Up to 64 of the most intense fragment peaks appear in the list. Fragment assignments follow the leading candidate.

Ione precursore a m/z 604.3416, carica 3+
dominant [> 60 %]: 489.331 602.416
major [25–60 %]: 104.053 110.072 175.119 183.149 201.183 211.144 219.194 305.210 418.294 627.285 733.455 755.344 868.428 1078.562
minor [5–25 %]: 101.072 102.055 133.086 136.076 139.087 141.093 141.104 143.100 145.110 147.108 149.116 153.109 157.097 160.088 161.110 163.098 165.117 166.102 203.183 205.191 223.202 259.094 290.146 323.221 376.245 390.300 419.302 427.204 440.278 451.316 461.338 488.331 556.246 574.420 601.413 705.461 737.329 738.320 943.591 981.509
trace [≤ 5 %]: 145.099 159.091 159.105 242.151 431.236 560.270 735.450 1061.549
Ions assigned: 175.119 [y1+]; 290.146 [y2+]; 427.204 [y3+]; 556.246 [y4+]; 627.285 [y5+]; 755.344 [y6+]; 868.428 [y7+]; 981.509 [y8+]; 1078.562 [y9+]; 418.294 [b1+]; 489.331 [b2+]; 602.416 [b3+]; 733.455 [b4+]; 943.591 [b6+]; 737.329 [y6-H2O+]; 738.320 [y6-NH3+]; 1061.549 [y9-NH3+]; 390.300 [a1+]; 461.338 [a2+]; 574.420 [a3+]; 705.461 [a4+]; 183.149 [int. PL-CO]; 211.144 [int. PL]; 242.151 [int. LQ]; 101.072 [imm Q]; 102.055 [imm E]; 104.053 [imm M]; 110.072 [imm H]; 305.210 [whole tag]
Peptide matches:
* [iTRAQ8plex]-IALMPLLQAEHDR (prob. 99%)
Mods: an iTRAQ 8-plex tag on the N-terminus
Calculated monoisotopic mass: 1810.0078 Da
Error: -2.7 ppm
Cleavages seen: 12 of 12
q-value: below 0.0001
Protein match: NADH dehydrogenase [ubiquinone] 1 alpha subcomplex subunit 13 (A0A3Q1F6X1)
Residues the ladder does not order: none

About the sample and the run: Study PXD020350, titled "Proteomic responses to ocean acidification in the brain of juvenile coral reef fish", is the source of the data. Species of origin: Acanthochromis polyacanthus. Sample conditions: material: whole brain; time: juvenile, 5 weeks old; extract: protein, tryptic peptides, SCX fractionated; mixed channels: control and elevated CO2 (short-term, long-term, inter-generational) for sensitive and tolerant parental phenotypes. The proteins underwent trypsin digestion. Acquisition instrument: Q Exactive HF.